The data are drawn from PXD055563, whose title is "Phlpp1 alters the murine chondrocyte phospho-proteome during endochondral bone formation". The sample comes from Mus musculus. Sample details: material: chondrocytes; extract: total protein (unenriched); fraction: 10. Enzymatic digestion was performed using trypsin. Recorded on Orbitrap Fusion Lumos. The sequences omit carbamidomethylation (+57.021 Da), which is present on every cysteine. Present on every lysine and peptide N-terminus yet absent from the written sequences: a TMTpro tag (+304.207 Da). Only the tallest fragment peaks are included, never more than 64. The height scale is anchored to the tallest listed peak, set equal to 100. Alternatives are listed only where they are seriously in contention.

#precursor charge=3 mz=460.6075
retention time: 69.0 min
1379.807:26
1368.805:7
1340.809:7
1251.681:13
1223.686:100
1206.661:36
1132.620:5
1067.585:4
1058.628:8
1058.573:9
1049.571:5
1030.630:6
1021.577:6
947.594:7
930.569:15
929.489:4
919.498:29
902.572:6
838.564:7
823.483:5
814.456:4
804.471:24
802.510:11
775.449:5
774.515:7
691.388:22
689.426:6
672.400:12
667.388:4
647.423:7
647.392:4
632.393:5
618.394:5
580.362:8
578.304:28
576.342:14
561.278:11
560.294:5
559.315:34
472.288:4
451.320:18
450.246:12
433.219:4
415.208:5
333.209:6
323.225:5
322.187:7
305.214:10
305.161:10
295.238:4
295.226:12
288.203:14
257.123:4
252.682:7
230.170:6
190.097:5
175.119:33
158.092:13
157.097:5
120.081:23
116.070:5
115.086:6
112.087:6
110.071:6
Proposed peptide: RDLLQQFR
Estimated probability: 99%
Alternative assignments: none
Modifications: only the fixed ones
Chemical formula: C55[13C]7H103N17[15N]2O16
Precursor error: +0.1 ppm
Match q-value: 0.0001
Protein: Plectin (Plec, Q9QXS1)
Protein positions: 3083-3090
Organism: Mus musculus
Observed mass: 1378.801 Da
What each peak is:
m/z 112.087: imm R-NH3
m/z 120.081: imm F
m/z 158.092: y1-NH3
m/z 175.119: y1
m/z 257.123: internal QQ
m/z 305.161: y2-NH3
m/z 305.214: intact tag
m/z 322.187: y2
m/z 433.219: y3-NH3
m/z 450.246: y3
m/z 559.315: b2-NH3
m/z 560.294: y4-H2O
m/z 561.278: y4-NH3
m/z 576.342: b2
m/z 578.304: y4
m/z 672.400: b3-NH3
m/z 689.426: b3
m/z 691.388: y5
m/z 774.515: a4
m/z 802.510: b4
m/z 804.471: y6
m/z 902.572: a5
m/z 919.498: y7
m/z 930.569: b5
m/z 1030.630: a6
m/z 1058.628: b6
m/z 1379.807: precursor